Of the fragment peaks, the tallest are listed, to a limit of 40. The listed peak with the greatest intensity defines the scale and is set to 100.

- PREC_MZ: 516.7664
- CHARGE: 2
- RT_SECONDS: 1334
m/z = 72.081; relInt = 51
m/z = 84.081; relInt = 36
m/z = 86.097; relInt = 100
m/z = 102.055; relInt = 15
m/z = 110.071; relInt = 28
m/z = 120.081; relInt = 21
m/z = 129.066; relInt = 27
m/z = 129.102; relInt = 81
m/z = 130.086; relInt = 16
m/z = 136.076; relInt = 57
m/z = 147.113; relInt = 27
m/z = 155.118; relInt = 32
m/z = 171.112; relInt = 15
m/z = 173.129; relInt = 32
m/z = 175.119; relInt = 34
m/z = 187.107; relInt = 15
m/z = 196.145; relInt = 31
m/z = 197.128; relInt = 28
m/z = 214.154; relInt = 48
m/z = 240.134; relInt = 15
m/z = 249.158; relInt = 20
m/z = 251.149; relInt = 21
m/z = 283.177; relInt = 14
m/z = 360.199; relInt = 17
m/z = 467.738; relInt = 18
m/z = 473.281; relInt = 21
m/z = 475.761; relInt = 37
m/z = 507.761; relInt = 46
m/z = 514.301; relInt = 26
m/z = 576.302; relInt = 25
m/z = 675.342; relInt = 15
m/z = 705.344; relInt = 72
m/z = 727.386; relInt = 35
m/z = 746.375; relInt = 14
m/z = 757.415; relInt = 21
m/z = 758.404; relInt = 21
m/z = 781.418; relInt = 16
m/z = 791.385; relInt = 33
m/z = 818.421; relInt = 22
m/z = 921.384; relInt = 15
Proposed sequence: QIGNM(ox)LNAR
Probability correct: 0.99
Modifications: oxidation on M5
Chemical formula: C41H73N15O14S
Theoretical neutral mass: 1031.5182 Da
Explained intensity: 28%
Labelled peaks: 86.097 -> imm(L/I), 175.119 -> y1, 214.154 -> a2, 360.199 -> y3, 473.281 -> y4, 507.761 -> precursor-H2O^2+, 727.386 -> y7-CH4SO, 791.385 -> y7

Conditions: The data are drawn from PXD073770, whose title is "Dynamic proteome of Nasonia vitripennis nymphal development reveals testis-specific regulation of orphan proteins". In terms of species, the sample is from Nasonia vitripennis. The digestion used trypsin. Spectra were acquired on Q Exactive HF.